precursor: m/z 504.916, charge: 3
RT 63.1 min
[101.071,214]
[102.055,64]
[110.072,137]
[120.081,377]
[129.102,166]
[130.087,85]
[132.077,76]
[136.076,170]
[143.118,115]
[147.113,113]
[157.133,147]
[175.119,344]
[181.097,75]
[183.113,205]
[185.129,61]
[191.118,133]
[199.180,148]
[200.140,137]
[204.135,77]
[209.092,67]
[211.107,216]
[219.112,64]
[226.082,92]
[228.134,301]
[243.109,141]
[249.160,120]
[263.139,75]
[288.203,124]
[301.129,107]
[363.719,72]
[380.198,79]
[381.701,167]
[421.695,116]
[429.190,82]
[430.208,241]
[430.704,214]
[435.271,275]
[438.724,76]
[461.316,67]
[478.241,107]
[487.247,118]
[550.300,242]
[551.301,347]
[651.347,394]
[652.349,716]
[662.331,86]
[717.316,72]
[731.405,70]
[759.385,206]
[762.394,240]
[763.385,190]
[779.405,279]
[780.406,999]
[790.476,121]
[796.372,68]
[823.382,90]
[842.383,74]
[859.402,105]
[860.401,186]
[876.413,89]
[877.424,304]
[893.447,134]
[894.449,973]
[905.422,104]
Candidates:
1. EPLGNTALHLC(cam)C(cam)K (prob. 0.60)
2. other (prob. 0.40)
Neutral mass: 1511.726 Da
Annotated peaks: 779.405 [b8-NH3], 129.102 [y1-H2O], 110.072 [imm(H)], 147.113 [y1], 130.087 [y1-NH3], 717.316 [y5], 209.092 [b2-H2O], 102.055 [a1]

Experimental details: The digestion used trypsin. The peptide ions were fragmented by HCD.